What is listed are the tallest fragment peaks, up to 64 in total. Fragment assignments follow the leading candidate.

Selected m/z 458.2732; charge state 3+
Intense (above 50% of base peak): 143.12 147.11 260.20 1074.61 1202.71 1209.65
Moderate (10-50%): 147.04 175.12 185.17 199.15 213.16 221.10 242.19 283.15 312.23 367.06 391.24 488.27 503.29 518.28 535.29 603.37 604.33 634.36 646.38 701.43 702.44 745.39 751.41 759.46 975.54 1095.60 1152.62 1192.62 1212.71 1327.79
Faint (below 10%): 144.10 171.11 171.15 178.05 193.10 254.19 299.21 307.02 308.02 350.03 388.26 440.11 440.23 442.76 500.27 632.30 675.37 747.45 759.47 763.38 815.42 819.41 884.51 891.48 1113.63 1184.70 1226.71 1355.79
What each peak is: 147.11 y1+ +K | 260.20 y2+ +L | 518.28 y4+ +EE | 646.38 y5+ +K | 759.46 y6+ +L | 975.54 y8+ +SE | 488.27 y8++ | 1074.61 y9+ +V | 1202.71 y10+ +K | 171.11 b1+ +(+57.02)-L | 299.21 b2+ +K | 1113.63 b9+ | 1226.71 b10+ +L | 242.19 y2-H2O+ | 500.27 y4-H2O+ | 1184.70 y10-H2O+ | 143.12 a1+
Potential peptides:
1. (+57.02)-LKVSELKEELK - 0.65
2. LK(+57.02)VSELKEELK - 0.20
Source protein: Heterogeneous nuclear ribonucleoprotein U (HNRNPU, Q00839) | Position in protein: 11-21

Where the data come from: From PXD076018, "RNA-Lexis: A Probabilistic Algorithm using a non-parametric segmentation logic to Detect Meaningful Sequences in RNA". In terms of species, the sample is from Homo sapiens. Proteins were proteolysed with trypsin. Instrument = Orbitrap Exploris 480. The software merged each recognised isotope cluster into one peak at charge 1.